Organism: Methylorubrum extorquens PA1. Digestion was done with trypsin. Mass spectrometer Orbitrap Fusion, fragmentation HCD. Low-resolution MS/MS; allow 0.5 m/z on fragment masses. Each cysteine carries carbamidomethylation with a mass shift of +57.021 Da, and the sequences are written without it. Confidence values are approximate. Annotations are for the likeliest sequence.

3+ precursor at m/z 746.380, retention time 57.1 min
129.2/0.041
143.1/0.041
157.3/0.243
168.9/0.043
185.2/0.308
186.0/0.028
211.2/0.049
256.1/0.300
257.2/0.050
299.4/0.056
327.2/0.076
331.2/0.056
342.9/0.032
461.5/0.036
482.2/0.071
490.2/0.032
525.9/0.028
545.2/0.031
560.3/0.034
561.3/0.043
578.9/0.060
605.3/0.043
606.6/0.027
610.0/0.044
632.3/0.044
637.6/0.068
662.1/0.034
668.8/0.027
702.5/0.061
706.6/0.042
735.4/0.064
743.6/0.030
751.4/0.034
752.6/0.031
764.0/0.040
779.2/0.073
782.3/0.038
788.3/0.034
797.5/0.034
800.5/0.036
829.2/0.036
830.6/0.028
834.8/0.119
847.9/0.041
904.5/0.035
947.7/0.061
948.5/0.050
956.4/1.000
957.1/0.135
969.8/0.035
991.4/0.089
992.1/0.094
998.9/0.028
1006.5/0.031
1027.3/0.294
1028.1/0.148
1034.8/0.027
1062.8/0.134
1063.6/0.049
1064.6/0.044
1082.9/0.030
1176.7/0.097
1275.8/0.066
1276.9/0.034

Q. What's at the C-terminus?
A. Lysine (K)

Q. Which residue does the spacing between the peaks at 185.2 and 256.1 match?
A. Observed difference: 70.9. Matching residue: alanine (A). Residue mass: 71.0.

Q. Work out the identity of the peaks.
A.
* 702.5 = y7
* 1275.8 = y12
* 735.4 = y14(2+)
* 956.4 = y18(2+)
* 991.4 = y19(2+)
* 1027.3 = y20(2+)
* 1062.8 = y21(2+)
* 185.2 = b2
* 256.1 = b3
* 327.2 = b4
* 129.2 = y1-H2O
* 800.5 = y8-NH3
* 834.8 = y16-NH3(2+)
* 751.4 = b8-NH3
* 157.3 = a2
* 797.5 = a9
* 1176.7 = y11 or b12
* 1276.9 = y12 isotope

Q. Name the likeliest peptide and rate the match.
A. LAAAPEQSGHVDLMDAQTALAK (prob. 99%)

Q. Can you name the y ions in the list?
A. y7, y12, y14, y18, y19, y20 and y21.

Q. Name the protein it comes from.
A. RNA polymerase sigma factor (KEC54_27850, A0AAX3WHX2), residues 155 to 176 (shared; other genes: 2).

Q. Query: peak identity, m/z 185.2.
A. The ion at m/z 185.2 is b2, corresponding to the first 2 residues (LA), charge 1+.

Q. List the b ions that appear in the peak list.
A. b2, b3 and b4.